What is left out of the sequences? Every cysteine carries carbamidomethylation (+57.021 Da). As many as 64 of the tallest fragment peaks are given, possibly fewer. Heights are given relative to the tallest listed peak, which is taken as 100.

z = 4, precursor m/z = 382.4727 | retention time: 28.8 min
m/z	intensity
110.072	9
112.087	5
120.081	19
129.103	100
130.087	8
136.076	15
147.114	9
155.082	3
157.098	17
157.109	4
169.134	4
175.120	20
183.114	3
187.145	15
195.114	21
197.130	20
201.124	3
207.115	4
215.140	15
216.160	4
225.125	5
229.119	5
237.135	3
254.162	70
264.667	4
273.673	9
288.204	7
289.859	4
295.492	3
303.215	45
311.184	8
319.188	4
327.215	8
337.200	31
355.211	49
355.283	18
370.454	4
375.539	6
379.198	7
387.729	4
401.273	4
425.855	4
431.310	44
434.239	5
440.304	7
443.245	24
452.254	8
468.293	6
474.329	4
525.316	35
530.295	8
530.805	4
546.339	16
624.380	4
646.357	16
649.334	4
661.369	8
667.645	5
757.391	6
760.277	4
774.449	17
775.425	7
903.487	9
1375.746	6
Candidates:
* RPTLGVQ(deam)LDDKRK	99%
Modified residues: deamidation on Q7 | Backbone bonds with an ion: 11 of 12 | Species: Homo sapiens
Ions assigned:
| m/z | ion |
|---|---|
| 112.087 | imm(R-NH3) |
| 129.103 | y1-H2O+ |
| 130.087 | y1-NH3+ |
| 147.114 | y1+ |
| 157.098 | int GV |
| 187.145 | int TL-CO |
| 197.130 | int TL-H2O |
| 201.124 | int VQ(deam)-CO |
| 215.140 | int TL |
| 216.160 | y3++ |
| 229.119 | int VQ(deam) |
| 237.135 | b2-NH3+ |
| 254.162 | b2+ |
| 264.667 | y4-H2O++ |
| 273.673 | y4++ |
| 303.215 | y2+ |
| 327.215 | a3+ |
| 337.200 | b3-H2O+ |
| 355.211 | b3+ |
| 387.729 | y6++ |
| 431.310 | y3+ |
| 443.245 | y7-H2O++ |
| 452.254 | y7++ |
| 468.293 | b4+ |
| 525.316 | b5+ |
| 530.295 | y9++ |
| 546.339 | y4+ |
| 624.380 | b6+ |
| 661.369 | y5+ |
| 774.449 | y6+ |
| 903.487 | y7+ |

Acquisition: Source organism: Homo sapiens. The digest was prepared with trypsin. The data were collected using HCD fragmentation.